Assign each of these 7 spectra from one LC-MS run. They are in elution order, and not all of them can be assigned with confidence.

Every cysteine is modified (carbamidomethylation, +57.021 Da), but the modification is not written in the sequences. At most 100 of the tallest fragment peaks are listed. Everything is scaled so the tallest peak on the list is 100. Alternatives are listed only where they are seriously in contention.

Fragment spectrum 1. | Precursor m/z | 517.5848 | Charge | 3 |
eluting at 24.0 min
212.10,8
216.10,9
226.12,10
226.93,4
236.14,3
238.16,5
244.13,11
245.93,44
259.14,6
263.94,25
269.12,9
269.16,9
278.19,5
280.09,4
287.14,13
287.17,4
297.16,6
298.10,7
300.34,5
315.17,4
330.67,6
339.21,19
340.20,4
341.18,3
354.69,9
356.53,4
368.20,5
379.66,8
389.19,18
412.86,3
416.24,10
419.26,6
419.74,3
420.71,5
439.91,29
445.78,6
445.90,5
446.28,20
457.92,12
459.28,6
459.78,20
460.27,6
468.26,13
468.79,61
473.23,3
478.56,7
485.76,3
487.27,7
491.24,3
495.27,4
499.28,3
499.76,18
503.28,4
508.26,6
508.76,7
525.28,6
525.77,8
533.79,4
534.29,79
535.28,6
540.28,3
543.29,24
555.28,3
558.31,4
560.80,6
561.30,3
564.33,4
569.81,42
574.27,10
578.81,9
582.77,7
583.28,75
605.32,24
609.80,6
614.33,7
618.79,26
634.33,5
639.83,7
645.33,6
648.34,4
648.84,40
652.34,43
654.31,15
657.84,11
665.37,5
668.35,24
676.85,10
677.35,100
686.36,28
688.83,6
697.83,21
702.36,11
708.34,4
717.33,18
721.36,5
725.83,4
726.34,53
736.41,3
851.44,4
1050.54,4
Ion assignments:
y2 +GR[+6.0201] 238.16
y3 +T 339.21
y4 +E 468.26
y5 +S 555.28
y6 +P 652.34
y8^2 +R[+6.0201]S[+79.9663] 491.24
y10^2 +PS 583.28
y11^2 +A 618.79
y12^2 +A 654.31
y13^2 +S 697.83
y14^2 +G 726.34
b3 +VGS 244.13
b4 +A 315.17
y6-H2O 634.33
y7-H3PO4 721.36
y9-H3PO4^2 485.76
y10-H3PO4^2 534.29
y10-H2O^2 574.27
y11-H3PO4^2 569.81
y11-H2O^2 609.80
y12-H3PO4^2 605.32
y13-H3PO4^2 648.84
y13-H2O^2 688.83
y14-H3PO4^2 677.35
y14-H2O^2 717.33
b3-H2O 226.12
b4-H2O 297.16
b5-H2O 368.20
int. GSA 216.10
int. GSAA 287.14
First choice: VGSAAPSR[+6.0201]S[+79.9663]PSETGR[+6.0201] - 95%; else VGSAAPS[+79.9663]R[+6.0201]SPSETGR[+6.0201] - 5%
Modified residues: a heavy SILAC label on R8, phosphorylation on S9 and a heavy SILAC label on R15
Chemical formula: C46[13C]12H100N21O26P
Order taken from the database: P6-S7, R8-S9, G14-R15

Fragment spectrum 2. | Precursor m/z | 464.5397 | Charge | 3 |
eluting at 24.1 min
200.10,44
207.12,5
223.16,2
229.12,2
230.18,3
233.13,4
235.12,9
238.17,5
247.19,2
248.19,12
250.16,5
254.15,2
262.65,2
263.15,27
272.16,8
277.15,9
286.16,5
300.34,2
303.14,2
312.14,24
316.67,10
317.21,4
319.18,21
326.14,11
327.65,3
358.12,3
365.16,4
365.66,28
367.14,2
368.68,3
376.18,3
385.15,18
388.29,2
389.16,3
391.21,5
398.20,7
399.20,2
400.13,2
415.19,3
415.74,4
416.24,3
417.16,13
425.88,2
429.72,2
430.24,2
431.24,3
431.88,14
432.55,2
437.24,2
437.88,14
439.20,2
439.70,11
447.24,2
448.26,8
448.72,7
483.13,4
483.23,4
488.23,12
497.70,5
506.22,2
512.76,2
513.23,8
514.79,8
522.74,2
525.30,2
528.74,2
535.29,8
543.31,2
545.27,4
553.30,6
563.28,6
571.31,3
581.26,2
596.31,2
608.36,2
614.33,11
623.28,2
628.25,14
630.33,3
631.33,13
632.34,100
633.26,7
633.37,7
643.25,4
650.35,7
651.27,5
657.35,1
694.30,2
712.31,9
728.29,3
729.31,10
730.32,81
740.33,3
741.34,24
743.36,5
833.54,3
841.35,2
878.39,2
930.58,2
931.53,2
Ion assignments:
y2 +SK[+4.0251] 238.17
y3 +C 398.20
y4 +D 513.23
y5 +D 628.25
y6 +L 741.34
y7 +H 878.39
y7^2 439.70
y8^2 +P 488.23
b2 +SR[+6.0201] 250.16
b3 +S[+79.9663] 417.16
b5 +PH 651.27
b5^2 326.14
b8^2 +LDD 497.70
y9-H3PO4^2 522.74
b2-NH3 233.13
b3-H3PO4 319.18
b3-NH3 400.13
b4-H3PO4 416.24
b5-H3PO4 553.30
b5-H2O 633.26
b5-H3PO4^2 277.15
b7-H3PO4^2 391.21
b8-H3PO4^2 448.72
b9-H3PO4^2 528.74
a3 389.16
a5 623.28
prec-H3PO4^3 431.88
First choice: SR[+6.0201]S[+79.9663]PHLDDCSK[+4.0251] - 99%
Modified residues: a heavy SILAC label on R2, phosphorylation on S3 and a SILAC label on K11
Chemical formula: C45[13C]6H81[2H]4N18O23PS
Order taken from the database: S1-R2, S10-K11

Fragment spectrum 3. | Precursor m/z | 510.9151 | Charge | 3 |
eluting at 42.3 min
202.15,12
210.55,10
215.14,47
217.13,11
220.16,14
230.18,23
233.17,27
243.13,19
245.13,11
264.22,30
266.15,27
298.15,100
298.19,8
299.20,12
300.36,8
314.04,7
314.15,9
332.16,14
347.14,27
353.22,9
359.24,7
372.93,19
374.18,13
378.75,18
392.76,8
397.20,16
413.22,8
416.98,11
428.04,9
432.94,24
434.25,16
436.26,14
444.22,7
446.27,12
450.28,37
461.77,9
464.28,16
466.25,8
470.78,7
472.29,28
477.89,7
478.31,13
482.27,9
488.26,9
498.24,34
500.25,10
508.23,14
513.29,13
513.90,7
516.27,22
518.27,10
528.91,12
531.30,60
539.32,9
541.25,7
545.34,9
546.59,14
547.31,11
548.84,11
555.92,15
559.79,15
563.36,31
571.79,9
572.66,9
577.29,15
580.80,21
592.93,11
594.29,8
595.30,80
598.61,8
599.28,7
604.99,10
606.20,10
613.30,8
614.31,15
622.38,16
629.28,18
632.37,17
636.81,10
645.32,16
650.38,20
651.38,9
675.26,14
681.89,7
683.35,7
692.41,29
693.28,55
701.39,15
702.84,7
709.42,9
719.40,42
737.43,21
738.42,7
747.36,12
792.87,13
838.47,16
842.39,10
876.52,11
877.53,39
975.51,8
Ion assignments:
y5 693.28
y5^2 347.14
b2 +K[+4.0251]P 230.18
b4 +FS 464.28
b5 +V 563.36
b6 +S 650.38
b8 +ST 838.47
y3-H3PO4 397.20
y4-H3PO4 498.24
y5-H3PO4 595.30
y5-CH4SO 629.28
y5-H2O 675.26
y5-H3PO4^2 298.15
b3-H2O 359.24
b4-H2O 446.27
b5-H2O 545.34
b6-H2O 632.37
b7-H2O 719.40
int. PFS-H2O 314.15
int. PFS 332.16
int. PFSVS 518.27
First choice: K[+4.0251]PFSVSSTPTM[+15.9949]S[+79.9663]R[+6.0201] - 95%
Modified residues: a SILAC label on K1, oxidation on M11, phosphorylation on S12 and a heavy SILAC label on R13
Chemical formula: C55[13C]6H98[2H]4N17O24PS
Order taken from the database: K1-P2, F3-S4, S7-T8, P9-R13

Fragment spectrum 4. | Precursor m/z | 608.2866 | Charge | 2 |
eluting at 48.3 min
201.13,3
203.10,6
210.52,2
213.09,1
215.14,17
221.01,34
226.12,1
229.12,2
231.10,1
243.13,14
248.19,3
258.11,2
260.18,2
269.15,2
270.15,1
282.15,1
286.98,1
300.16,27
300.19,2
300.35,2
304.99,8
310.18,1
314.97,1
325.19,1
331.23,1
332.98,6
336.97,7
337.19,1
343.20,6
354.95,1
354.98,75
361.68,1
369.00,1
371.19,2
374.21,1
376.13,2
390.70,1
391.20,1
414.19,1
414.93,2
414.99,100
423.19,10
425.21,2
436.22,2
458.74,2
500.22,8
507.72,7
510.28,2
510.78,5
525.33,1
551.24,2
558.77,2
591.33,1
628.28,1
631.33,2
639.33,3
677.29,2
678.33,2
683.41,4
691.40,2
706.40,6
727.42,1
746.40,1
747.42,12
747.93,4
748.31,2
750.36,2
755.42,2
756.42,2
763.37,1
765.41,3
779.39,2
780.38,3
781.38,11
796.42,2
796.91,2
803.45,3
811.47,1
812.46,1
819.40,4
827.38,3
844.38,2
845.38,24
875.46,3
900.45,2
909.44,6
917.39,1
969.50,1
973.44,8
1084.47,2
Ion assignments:
y2 +PK[+4.0251] 248.19
y5 +TM[+15.9949]T[+79.9663] 677.29
y7 +PA 845.38
y7^2 423.19
y9 +GA 973.44
b2 +LE 243.13
b3 +G 300.16
b4 +A 371.19
y3-H3PO4 331.23
y7-CH4SO 781.38
y7-H2O 827.38
y7-H3PO4^2 374.21
y7-CH4SO^2 391.20
y7-H2O^2 414.19
y9-H3PO4 875.46
y9-CH4SO 909.44
y10-H2O 1084.47
b3-H2O 282.15
a2 215.14
a4 343.20
int. GAP 226.12
int. EGA 258.11
int. PAT 270.15
First choice: LEGAPATM[+15.9949]T[+79.9663]PK[+4.0251] - 90%; else LEGAPAT[+79.9663]M[+15.9949]TPK[+4.0251] - 10%
Modified residues: oxidation on M8, phosphorylation on T9 and a SILAC label on K11
Chemical formula: C48H79[2H]4N12O20PS
Order taken from the database: L1-E2, P5-A6, T7-T9, P10-K11

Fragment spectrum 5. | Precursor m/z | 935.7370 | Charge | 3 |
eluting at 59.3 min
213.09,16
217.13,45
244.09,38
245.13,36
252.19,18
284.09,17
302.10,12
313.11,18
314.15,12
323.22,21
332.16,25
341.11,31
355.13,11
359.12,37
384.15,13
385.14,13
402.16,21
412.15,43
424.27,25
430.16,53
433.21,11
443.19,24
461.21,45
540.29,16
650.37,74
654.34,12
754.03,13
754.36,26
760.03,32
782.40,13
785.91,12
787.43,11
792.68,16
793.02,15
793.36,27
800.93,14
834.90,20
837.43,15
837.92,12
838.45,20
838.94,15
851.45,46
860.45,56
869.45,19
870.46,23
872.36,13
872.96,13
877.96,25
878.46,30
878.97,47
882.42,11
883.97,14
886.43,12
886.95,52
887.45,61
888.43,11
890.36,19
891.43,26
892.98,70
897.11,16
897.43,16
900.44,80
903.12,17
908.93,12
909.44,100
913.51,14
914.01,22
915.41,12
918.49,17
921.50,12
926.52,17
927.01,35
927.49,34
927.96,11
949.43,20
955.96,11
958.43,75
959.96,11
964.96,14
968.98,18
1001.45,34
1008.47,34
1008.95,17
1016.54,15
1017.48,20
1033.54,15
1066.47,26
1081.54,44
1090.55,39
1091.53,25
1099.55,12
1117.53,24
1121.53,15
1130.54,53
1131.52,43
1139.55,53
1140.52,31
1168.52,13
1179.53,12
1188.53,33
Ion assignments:
y2 +TK[+4.0251] 252.19
y3 +A 323.22
y4 +T 424.27
y6 +PE 650.37
y9 +PSS[+79.9663] 1001.45
y17^2 958.43
y19^2 +SE 1066.47
y21^2 +PF 1188.53
b3 +GEG 244.09
b4 +D 359.12
b5 +A 430.16
b9 890.36
y17-H3PO4^2 909.44
y17-H2O^2 949.43
y19-H3PO4^2 1017.48
y21-H3PO4^2 1139.55
y21-H2O^2 1179.53
b4-H2O 341.11
b5-H2O 412.15
b9-H2O 872.36
a5 402.16
int. EGD-H2O 284.09
int. EGD 302.10
int. PFS-H2O 314.15
int. PFS 332.16
int. PFSE 461.21
First choice: GEGDAPFSEPGTTS[+79.9663]TQR[+6.0201]PSS[+79.9663]PETATK[+4.0251] - 25%; else GEGDAPFSEPGTT[+79.9663]STQR[+6.0201]PSS[+79.9663]PETATK[+4.0251] - 15%; else GEGDAPFSEPGTTST[+79.9663]QR[+6.0201]PSS[+79.9663]PETATK[+4.0251] - 15%; else GEGDAPFSEPGT[+79.9663]TSTQR[+6.0201]PSS[+79.9663]PETATK[+4.0251] - 10%

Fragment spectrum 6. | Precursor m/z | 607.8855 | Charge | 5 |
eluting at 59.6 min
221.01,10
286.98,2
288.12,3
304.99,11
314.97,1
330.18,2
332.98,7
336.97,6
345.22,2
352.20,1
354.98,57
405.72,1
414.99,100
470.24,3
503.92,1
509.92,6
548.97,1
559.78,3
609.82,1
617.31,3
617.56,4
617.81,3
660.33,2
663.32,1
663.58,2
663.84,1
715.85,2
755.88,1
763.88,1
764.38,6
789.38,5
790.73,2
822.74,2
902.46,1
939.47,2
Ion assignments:
y3 +HGK[+4.0251] 345.22
b3 +TGE 288.12
y6-H2O^2 352.20
y11-H3PO4^2 609.82
y13-H3PO4^2 715.85
y14-H3PO4^2 764.38
First choice: TGEPSPPHDILHEPPDVVS[+79.9663]DDEK[+4.0251]DHGK[+4.0251] - 60%

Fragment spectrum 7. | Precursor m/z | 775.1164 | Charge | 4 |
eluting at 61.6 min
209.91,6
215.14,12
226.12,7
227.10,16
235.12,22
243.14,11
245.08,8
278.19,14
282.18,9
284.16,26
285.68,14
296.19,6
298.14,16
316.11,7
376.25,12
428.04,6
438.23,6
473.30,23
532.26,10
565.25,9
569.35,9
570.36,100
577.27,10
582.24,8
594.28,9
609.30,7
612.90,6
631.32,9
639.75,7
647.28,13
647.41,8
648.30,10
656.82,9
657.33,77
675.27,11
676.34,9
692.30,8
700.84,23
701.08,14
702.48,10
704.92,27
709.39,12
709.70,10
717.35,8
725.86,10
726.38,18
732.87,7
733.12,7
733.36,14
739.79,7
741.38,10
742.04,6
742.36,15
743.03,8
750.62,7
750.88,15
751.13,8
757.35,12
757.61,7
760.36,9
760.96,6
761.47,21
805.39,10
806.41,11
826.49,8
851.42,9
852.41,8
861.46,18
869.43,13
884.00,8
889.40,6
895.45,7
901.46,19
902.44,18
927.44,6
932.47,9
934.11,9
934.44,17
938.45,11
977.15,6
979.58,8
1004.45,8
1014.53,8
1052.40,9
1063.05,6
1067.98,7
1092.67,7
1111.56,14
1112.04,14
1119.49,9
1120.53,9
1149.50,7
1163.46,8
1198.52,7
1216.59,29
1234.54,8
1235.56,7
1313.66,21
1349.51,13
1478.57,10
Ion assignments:
y3 +PQK[+4.0251] 376.25
y4 +P 473.30
y5 +P 570.36
y5^2 285.68
y6 +K[+4.0251] 702.48
y8 +NY 979.58
y9 +L 1092.67
y10^2 +K[+4.0251] 612.90
y15^2 932.47
y23^3 934.11
y25^4 +PE 757.35
b3 +APE 298.14
b5 +PH 532.26
b6 +V 631.32
b7 +E 760.36
b8 +E 889.40
b9 +D 1004.45
b12 +DDD 1349.51
b12^2 675.27
b13 +E 1478.57
b13^2 739.79
y11-H3PO4^2 647.41
y12-H3PO4^2 704.92
y13-H3PO4^2 761.47
b7-H2O 742.36
b19-H3PO4^2 1067.98
b20-H3PO4^2 1149.50
prec-H3PO4^4 750.62
prec-H3PO4^4 iso1 750.88
prec-H3PO4^4 iso2 751.13
y23^3 iso1 934.44
First choice: APEPHVEEDDDDELDS[+79.9663]K[+4.0251]LNYK[+4.0251]PPPQK[+4.0251] - 99%
Modified residues: phosphorylation on S16, a SILAC label on K17, a SILAC label on K21 and a SILAC label on K26
Chemical formula: C130H186[2H]12N33O52P
Order taken from the database: P2-E3, P4-H5, L14-S16, N19-Y20, P24-K26

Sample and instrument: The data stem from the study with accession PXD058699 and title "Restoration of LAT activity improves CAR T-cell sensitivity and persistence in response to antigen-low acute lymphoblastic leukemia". Material from Homo sapiens was analysed. The protease used was trypsin. Note that the data were acquired on Q Exactive HF-X with HCD fragmentation.